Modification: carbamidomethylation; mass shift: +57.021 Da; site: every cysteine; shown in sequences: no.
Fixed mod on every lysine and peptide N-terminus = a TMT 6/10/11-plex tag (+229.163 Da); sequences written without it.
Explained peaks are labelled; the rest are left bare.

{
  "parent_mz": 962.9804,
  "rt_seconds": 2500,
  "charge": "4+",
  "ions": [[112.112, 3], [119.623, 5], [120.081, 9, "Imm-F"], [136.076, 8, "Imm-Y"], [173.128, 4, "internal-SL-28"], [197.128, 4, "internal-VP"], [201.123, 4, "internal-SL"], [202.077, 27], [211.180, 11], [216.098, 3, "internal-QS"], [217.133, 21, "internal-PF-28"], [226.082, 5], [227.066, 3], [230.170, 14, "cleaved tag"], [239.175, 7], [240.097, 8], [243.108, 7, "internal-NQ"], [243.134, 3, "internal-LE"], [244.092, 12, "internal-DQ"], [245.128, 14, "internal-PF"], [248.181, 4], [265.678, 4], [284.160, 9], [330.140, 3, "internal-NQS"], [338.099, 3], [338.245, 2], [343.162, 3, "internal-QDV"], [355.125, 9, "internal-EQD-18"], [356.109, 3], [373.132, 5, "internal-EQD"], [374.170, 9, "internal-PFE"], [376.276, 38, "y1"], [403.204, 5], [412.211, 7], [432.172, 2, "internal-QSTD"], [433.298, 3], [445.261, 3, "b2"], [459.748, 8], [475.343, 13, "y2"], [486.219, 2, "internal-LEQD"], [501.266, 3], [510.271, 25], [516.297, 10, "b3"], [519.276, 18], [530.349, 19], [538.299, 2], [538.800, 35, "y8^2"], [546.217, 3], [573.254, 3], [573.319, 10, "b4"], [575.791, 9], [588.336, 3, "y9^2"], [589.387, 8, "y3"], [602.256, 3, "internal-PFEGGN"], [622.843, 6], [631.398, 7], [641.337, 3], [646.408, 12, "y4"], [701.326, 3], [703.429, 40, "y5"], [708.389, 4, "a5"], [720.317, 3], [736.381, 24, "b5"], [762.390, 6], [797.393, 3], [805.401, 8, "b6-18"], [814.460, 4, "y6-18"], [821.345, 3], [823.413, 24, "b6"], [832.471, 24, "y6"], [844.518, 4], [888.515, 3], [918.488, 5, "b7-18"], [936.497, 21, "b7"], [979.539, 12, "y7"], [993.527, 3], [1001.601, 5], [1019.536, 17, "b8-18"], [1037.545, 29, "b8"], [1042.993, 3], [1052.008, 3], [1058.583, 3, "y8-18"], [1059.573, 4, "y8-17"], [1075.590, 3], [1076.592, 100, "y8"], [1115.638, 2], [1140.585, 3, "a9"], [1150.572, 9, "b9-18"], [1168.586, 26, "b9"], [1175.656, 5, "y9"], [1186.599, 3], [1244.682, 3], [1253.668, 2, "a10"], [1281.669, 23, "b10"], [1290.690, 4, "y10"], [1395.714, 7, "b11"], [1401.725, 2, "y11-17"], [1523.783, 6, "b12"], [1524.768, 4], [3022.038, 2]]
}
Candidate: NTAGYSLTMINQSTDQFSLEQDVPFEGGNVK [confident]
PTMs: only the fixed ones
Molecular formula: C162[13C]8H264N40[15N]2O57S
Calculated monoisotopic mass: 3847.8980 Da
Precursor mass error: -1.4 ppm
Cleavages seen: 21 of 30
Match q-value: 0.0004
Source protein: Uncharacterized protein (EU348_16825, A0A411DQW5)
Location: 122-152
Termini: one end was not made by the enzyme
Order taken from the database: N1-T2, S13-Q21

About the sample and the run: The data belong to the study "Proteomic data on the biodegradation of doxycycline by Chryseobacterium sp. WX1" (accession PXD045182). organism=Chryseobacterium sp. P567. Protease: trypsin. The measurements used Orbitrap Exploris 480 as the mass spectrometer and HCD for fragmentation.